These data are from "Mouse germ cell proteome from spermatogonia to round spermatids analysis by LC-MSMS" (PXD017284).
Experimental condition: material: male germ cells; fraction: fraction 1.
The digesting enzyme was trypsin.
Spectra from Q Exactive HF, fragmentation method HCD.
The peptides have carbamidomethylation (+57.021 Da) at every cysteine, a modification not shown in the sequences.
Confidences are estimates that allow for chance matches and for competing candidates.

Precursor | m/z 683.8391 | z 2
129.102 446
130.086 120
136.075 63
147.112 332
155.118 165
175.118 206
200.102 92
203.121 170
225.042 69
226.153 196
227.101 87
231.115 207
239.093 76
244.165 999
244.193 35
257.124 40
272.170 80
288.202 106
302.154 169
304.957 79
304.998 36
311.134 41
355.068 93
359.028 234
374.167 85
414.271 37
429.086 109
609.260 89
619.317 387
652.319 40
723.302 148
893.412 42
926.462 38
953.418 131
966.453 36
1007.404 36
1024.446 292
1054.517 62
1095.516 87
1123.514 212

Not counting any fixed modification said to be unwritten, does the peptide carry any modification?
None to report.

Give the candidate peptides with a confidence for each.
{"VMAVNHGEDAVPK": 0.99}

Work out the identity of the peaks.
{"y1-H2O": 129.102, "y1-NH3": 130.086, "y1": 147.112, "a2": 203.121, "y2-H2O": 226.153, "b2": 231.115, "y2": 244.165, "b3": 302.154, "y4": 414.271, "b6": 652.319, "b9": 953.418, "y9": 966.453, "b10": 1024.446, "a11": 1095.516, "b11": 1123.514}

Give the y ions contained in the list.
y1, y2, y4 and y9.

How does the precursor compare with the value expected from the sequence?
Error in ppm: -5.4 (calculated m/z 683.8428).

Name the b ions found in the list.
b2, b3, b6, b9, b10 and b11.